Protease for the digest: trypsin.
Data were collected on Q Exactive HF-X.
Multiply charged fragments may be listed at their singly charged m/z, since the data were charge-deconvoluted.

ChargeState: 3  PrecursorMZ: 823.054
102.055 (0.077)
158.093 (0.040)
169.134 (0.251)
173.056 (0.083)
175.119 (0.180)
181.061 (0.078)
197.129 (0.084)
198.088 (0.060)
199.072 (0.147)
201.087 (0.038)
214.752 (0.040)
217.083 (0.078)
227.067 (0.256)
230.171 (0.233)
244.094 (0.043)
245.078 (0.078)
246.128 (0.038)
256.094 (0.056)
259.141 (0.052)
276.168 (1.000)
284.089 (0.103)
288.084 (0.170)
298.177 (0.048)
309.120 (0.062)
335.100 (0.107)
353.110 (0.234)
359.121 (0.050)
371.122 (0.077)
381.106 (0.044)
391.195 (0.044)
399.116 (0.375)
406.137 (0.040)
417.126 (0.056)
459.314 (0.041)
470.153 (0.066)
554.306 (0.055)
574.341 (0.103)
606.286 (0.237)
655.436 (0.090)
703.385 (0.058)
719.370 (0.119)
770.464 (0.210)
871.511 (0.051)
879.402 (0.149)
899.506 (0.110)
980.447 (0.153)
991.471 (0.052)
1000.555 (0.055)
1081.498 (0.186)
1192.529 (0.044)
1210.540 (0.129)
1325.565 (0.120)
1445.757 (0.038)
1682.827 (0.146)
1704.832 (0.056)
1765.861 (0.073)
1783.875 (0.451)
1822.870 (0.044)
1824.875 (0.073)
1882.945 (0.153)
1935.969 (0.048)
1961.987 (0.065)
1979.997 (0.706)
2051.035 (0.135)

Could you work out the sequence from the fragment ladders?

The precursor appears at m/z 823.054 with charge 3+; its neutral mass is 2466.140 Da.

In the y series, reading runs from the C-terminus and begins at water plus a proton (19.018):
y1 175.119: +156.101 = R
y2 276.168: +101.049 = T
y3 391.195: +115.027 = D
y5 606.286: +215.091 = a gap that could be N + T, or Q + S
y6 719.370: +113.084 = L/I
y7 879.402: +160.032 = C(+57.02)
y8 980.447: +101.045 = T
y9 1081.498: +101.051 = T
y10 1210.540: +129.042 = E
y11 1325.565: +115.025 = D
y12 1682.827: +357.262 = K(+229.16)
y13 1783.875: +101.048 = T
y14 1882.945: +99.070 = V
y15 1979.997: +97.052 = P
y16 2051.035: +71.038 = A
From the last y ion up to MH+: 416.11 = residues not identified by this step

b series read N-terminus first; origin at a proton (1.007):
b2 245.078: +244.071 = a gap that could be D + E, or M(+15.99) + P
b4 417.126: +172.048 = a gap that could be D + G

What the steps support is [gap 244.071][gap 172.048]APVTK[+229.1629]DETTC[+57.0215]L[gap 215.091]DTR; they leave the rest open. Leu and Ile weigh the same, so both are written L.

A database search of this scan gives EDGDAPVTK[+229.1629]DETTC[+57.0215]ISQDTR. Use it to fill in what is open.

244.071 = ED (calculated 244.070)
172.048 = GD (calculated 172.048)
215.091 = SQ (calculated 215.091)
Whole peptide: calculated 2466.138 Da, measured 2466.140.

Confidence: 0.99
Assignments: 276.168 -> y2, 1979.997 -> y15, 1783.875 -> y13, 399.116 -> b4-H2O, 227.067 -> b2-H2O, 169.134 -> PV-CO internal, 606.286 -> y5, 230.171 -> whole tag, 770.464 -> PVTK[+229.1629]D internal, 1081.498 -> y9, 175.119 -> y1, 288.084 -> DGD internal, 1882.945 -> y14, 980.447 -> y8, 879.402 -> y7, 1682.827 -> y12, 2051.035 -> y16, 1210.540 -> y10, 1325.565 -> y11, 719.370 -> y6, 899.506 -> PVTK[+229.1629]DE internal, 574.341 -> TK[+229.1629]D internal, 284.089 -> b3-H2O, 655.436 -> PVTK[+229.1629] internal, 197.129 -> PV internal, 173.056 -> DG internal, 245.078 -> b2, 217.083 -> a2, 102.055 -> a1, 1765.861 -> y13-H2O, 470.153 -> b5-H2O, 1961.987 -> y15-H2O, 703.385 -> TK[+229.1629]DE internal, 417.126 -> b4, 259.141 -> y2-NH3, 359.121 -> DGDA internal, 298.177 -> PVT internal, 391.195 -> y3, 1192.529 -> y10-H2O, 244.094 -> QD internal, 459.314 -> TK[+229.1629] internal, 158.093 -> y1-NH3